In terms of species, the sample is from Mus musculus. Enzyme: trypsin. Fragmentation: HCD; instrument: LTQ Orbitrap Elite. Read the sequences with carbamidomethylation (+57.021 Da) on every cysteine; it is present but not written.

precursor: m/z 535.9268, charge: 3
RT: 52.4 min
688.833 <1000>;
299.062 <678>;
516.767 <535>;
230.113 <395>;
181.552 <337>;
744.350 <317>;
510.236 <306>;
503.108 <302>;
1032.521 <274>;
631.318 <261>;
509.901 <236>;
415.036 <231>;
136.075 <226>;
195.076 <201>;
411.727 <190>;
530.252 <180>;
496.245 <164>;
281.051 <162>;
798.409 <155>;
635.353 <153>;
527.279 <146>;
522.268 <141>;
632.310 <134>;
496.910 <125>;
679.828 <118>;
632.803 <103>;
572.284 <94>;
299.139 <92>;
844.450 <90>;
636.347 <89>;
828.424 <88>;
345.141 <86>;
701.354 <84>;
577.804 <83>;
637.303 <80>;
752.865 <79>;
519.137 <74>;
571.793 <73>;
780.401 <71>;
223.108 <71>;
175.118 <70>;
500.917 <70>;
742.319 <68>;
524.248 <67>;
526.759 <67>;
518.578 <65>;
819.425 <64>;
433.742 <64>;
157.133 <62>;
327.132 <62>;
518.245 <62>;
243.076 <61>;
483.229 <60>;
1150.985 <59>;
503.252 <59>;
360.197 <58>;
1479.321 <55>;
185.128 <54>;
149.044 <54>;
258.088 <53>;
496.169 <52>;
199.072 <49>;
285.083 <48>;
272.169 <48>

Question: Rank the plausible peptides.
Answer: TQDTQPHYIYSPR (0.99)

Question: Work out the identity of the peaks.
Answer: Imm-Y 136.075 | y1 175.118 | b2 230.113 | y2 272.169 | b3-H2O 327.132 | b3 345.141 | y8++ 516.767 | y4 522.268 | p-NH3+++ 530.252 | y9-H2O++ 571.793 | y9-NH3++ 572.284 | y10++ 631.318 | y5 635.353 | y11-H2O++ 679.828 | y11++ 688.833 | y12-NH3++ 744.350 | y12++ 752.865 | y6-H2O 780.401 | y6 798.409 | y8 1032.521

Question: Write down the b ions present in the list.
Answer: b2 and b3.

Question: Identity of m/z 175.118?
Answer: The annotation at m/z 175.118 is y1, which stands for the last residue (R), charge 1+.